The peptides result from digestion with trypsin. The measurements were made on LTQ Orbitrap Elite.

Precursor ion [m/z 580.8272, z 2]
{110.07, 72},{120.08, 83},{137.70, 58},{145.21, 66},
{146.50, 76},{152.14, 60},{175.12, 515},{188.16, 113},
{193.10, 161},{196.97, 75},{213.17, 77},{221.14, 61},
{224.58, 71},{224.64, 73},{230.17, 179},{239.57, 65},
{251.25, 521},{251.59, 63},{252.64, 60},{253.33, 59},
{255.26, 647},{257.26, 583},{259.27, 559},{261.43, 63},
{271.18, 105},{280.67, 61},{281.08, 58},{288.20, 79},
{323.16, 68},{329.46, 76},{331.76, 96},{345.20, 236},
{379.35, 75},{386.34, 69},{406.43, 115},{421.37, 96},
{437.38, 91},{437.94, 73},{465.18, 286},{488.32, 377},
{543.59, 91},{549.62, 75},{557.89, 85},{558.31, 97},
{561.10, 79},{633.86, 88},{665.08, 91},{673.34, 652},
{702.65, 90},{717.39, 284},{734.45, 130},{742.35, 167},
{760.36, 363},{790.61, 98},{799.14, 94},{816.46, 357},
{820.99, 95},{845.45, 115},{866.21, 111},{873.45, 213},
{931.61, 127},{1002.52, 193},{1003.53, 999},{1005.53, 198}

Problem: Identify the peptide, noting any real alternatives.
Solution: {"[+229.1629]-DVGGDSLLR": "99%"}

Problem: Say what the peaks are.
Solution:
- y1, 175.12
- intact tag, 230.17
- y2-NH3, 271.18
- y2, 288.20
- b1, 345.20
- y4, 488.32
- b4, 558.31
- b5, 673.34
- y7, 717.39
- b6-H2O, 742.35
- b6, 760.36
- y8, 816.46
- a7, 845.45
- b7, 873.45

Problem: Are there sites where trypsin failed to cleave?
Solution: No missed cleavages.

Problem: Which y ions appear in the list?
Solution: y1, y2, y4, y7 and y8.

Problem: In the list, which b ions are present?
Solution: b1, b4, b5, b6 and b7.